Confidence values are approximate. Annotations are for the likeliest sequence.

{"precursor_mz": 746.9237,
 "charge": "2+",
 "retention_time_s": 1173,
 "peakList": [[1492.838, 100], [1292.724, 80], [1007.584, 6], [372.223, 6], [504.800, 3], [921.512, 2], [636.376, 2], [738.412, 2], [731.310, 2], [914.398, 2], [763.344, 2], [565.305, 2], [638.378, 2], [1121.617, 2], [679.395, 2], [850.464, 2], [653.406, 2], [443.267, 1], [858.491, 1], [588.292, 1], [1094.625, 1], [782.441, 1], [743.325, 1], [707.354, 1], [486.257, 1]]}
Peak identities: 372.22 (y4+); 443.27 (y5+); 653.41 (y7+); 782.44 (y8+); 1007.58 (y10+); 1094.63 (y11+); 1292.72 (y13+); 486.26 (b5+); 1121.62 (b11+); 636.38 (y7-NH3+); 565.31 (b6-H2O+); 738.41 (p-NH3++); 1492.84 (p+)
Call: TVPTSPKEPIAPGAK (confidence 0.99)
Elemental formula: C67H113N17O21 | Monoisotopic mass: 1491.8297 Da | Share of listed intensity explained: 91% | Bonds covered: 7 of 14 | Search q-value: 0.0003 | From protein: DUF1573 domain-containing protein (SAMN05444388_101189, A0A1M5FZN7) | Organism: Flavobacterium johnsoniae

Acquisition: Sampled organism(s): Flavobacterium johnsoniae. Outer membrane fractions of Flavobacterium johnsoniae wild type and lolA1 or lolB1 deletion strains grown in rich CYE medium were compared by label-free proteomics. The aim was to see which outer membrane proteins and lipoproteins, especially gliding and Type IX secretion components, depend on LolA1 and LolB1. Cleaved with trypsin. The peptides were measured on timsTOF Pro.